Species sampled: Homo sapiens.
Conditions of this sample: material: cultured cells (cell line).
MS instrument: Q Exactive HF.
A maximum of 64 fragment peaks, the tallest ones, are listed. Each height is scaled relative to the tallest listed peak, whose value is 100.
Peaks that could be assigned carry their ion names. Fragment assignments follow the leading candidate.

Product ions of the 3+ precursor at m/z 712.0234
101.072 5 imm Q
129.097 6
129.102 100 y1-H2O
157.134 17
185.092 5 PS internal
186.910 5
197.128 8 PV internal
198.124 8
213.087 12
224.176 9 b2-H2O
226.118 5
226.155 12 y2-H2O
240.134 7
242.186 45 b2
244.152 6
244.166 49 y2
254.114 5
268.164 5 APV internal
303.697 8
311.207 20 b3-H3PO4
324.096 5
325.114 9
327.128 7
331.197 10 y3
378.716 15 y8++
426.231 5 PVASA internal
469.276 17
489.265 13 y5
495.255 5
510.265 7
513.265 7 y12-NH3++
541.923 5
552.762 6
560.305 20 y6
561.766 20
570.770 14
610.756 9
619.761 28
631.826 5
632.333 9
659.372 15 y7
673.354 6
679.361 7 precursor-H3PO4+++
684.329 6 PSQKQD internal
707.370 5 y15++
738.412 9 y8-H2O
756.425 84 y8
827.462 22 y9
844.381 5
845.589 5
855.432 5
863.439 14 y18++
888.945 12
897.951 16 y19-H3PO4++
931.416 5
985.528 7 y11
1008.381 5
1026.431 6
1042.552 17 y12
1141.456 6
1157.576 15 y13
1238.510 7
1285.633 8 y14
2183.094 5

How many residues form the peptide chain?
It contains 21 residues.

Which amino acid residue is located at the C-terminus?
K (lysine).

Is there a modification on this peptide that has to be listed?
Yes. Mods: phosphorylation on S3.

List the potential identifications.
#1 LKS[Phospho]PSQKQDGGTAPVASASPK - 98%

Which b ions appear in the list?
b2.

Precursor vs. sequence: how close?
The m/z should be 712.0228 in theory, so the error is +0.8 ppm.

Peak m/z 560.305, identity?
Ion y6 is the peak at m/z 560.305: the last 6 residues (ASASPK), charge 1+.

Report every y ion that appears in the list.
y2, y3, y5, y6, y7, y8, y9, y11, y12, y13, y14, y15 and y18.